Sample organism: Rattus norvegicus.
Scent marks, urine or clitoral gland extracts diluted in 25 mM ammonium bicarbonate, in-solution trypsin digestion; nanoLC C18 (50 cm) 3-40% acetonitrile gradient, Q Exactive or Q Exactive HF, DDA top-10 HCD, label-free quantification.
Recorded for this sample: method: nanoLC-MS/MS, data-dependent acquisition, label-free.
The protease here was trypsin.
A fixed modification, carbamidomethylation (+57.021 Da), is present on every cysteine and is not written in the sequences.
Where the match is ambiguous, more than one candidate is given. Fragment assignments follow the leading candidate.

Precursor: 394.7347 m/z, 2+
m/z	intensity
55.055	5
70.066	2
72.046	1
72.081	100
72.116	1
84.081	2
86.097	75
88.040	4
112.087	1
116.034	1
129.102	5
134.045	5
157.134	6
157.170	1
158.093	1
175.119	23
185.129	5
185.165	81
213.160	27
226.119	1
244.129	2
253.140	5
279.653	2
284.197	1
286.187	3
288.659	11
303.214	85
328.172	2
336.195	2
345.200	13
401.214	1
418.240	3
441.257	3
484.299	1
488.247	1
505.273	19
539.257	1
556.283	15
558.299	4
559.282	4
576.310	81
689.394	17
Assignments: 175.119 is y1, 303.214 is y2, 418.240 is y3, 505.273 is y4, 253.140 is y4++, 576.310 is y5, 288.659 is y5++, 689.394 is y6, 345.200 is y6++, 213.160 is b2, 284.197 is b3, 158.093 is y1-NH3, 286.187 is y2-NH3, 401.214 is y3-NH3, 488.247 is y4-NH3, 558.299 is y5-H2O, 559.282 is y5-NH3, 279.653 is y5-H2O++, 336.195 is y6-H2O++, 185.165 is a2, 157.134 is internal LA-CO, 185.129 is internal LA, 244.129 is internal DK, 72.081 is Imm-V, 84.081 is Imm-K-NH3, 86.097 is Imm-L/I, 88.040 is Imm-D, 112.087 is Imm-R-NH3
Sequence: VLASDKR - 0.99
Mods: none | Monoisotopic mass: 787.4552 Da | Error: -0.4 ppm | Backbone bonds with an ion: 6 of 6 | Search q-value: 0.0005 | Protein match: RCG31930 (Mup4, A0A8I6A4R9) | Protein positions: 42-48 | Precursor neutral mass: 787.455 Da | Termini: one end was not made by the enzyme | Residues whose order the peaks leave open: none